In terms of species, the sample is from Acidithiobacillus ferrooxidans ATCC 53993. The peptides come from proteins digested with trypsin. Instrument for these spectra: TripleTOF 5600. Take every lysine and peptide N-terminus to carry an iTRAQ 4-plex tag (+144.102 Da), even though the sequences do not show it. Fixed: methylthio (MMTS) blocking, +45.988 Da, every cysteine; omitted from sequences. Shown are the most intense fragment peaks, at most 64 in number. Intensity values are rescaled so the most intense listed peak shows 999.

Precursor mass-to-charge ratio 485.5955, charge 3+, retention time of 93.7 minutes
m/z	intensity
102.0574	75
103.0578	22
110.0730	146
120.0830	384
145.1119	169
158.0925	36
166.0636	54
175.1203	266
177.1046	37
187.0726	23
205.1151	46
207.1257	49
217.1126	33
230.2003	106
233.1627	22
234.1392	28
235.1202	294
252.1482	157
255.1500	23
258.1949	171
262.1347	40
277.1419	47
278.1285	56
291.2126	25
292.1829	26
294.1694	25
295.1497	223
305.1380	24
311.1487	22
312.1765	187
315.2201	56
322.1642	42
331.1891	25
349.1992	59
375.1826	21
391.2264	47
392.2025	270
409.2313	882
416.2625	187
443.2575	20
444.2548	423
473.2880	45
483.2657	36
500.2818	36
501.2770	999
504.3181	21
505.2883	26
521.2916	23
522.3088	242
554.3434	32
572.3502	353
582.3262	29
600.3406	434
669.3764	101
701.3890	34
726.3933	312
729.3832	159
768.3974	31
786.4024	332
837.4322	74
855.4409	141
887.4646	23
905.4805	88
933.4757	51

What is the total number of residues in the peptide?
The peptide is 12 residues long.

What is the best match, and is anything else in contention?
LGEGVEGFLPHR
Reliability: 99%
Close rivals: none in contention

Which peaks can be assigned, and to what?
m/z 110.0730: immonium H
m/z 120.0830: immonium F
m/z 158.0925: y1-NH3
m/z 175.1203: y1
m/z 205.1151: y3++
m/z 230.2003: a1
m/z 258.1949: b1
m/z 295.1497: y2-NH3
m/z 312.1765: y2
m/z 315.2201: b2
m/z 392.2025: y3-NH3
m/z 409.2313: y3
m/z 416.2625: a3
m/z 444.2548: b3
m/z 483.2657: b4-H2O
m/z 501.2770: b4
m/z 505.2883: y4-NH3
m/z 522.3088: y4
m/z 572.3502: a5
m/z 582.3262: b5-H2O
m/z 600.3406: b5
m/z 669.3764: y5
m/z 701.3890: a6
m/z 726.3933: y6
m/z 729.3832: b6
m/z 768.3974: b7-H2O
m/z 786.4024: b7
m/z 837.4322: y7-H2O
m/z 855.4409: y7
m/z 905.4805: a8
m/z 933.4757: b8

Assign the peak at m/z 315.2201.
The peak at m/z 315.2201 is b2: the first 2 residues (LG), charge 1+.